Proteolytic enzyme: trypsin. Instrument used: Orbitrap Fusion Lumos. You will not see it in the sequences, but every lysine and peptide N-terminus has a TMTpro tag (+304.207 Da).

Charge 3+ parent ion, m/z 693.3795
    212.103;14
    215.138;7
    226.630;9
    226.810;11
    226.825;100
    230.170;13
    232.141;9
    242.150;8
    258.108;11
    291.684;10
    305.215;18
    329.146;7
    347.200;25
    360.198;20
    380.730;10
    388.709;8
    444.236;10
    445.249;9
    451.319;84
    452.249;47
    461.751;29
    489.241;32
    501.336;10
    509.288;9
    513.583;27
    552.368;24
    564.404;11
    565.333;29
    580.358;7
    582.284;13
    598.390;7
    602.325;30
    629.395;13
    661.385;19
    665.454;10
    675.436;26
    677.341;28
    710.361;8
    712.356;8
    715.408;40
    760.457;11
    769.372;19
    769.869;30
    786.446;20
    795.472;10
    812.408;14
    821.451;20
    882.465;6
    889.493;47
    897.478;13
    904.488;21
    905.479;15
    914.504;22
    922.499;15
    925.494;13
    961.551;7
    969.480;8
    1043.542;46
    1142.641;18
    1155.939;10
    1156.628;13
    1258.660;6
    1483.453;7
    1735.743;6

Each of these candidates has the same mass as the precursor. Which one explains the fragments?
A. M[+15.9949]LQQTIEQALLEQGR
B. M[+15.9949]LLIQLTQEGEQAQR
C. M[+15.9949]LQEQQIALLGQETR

Choice A (M[+15.9949]LQQTIEQALLEQGR).

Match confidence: high
Matched peaks: 232.141 [y2], 305.215 [intact tag], 329.146 [internal-EQA], 360.198 [y3], 452.249 [b1], 489.241 [y4], 501.336 [b2-CH4SO], 565.333 [b2], 602.325 [y5], 629.395 [b3-CH4SO], 715.408 [y6], 786.446 [y7], 821.451 [b4], 897.478 [y8-NH3], 904.488 [b5-H2O], 905.479 [b5-NH3], 914.504 [y8], 922.499 [b5], 1043.542 [y9], 1156.628 [y10]